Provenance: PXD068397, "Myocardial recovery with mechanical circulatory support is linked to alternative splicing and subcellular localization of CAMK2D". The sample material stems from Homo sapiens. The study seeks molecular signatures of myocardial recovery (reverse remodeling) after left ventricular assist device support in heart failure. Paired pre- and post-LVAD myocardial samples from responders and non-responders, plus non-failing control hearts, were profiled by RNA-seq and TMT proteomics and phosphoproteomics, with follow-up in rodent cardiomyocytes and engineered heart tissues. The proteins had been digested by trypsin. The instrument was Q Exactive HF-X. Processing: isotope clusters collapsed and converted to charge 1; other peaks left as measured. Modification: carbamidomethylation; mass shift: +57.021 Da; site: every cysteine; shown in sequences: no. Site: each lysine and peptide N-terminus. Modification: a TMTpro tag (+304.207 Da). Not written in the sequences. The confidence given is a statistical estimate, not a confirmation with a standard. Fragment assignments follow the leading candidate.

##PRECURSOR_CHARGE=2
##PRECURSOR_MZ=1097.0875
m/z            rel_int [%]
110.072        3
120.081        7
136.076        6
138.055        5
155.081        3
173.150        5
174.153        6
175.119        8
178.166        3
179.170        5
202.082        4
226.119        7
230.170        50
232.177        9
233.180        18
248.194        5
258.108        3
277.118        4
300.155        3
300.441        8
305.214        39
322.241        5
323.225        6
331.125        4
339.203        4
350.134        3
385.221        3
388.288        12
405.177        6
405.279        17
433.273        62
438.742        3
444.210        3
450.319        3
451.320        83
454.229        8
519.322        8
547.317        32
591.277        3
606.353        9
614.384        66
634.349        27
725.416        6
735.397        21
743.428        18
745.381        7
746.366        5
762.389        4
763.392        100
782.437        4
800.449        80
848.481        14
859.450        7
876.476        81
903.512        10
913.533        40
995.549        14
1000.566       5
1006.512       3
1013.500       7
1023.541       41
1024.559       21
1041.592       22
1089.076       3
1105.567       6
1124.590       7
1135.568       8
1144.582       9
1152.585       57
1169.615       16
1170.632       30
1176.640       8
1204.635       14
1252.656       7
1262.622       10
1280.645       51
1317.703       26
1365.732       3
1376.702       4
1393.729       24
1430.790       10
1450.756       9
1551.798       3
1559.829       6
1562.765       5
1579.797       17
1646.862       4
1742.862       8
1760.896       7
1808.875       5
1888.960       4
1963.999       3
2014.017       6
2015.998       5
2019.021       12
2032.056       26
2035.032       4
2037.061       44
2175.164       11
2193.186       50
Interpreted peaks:
451.320: y1
614.384: y2
743.428: y3
1559.829: y10
859.450: y12²⁺
634.349: b4
1135.568: b8
1450.756: b11
1579.797: b12
1742.862: b13
725.416: y3-H2O
1562.765: b12-NH3
606.353: a4
1551.798: a12
2193.186: precursor
136.076: imm. Y
305.214: intact tag
Likeliest peptide: NGGTCDLLTLTEYK, good, 90%
Modified residues: only the fixed ones; Molecular formula: C83[13C]14H159N19[15N]4O31S; Calculated mass: 2192.1644 Da; Mass error: -1.8 ppm; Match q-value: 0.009; Residues whose order the peaks leave open: N1-G2, G3-T4, C5-L8, T9-T11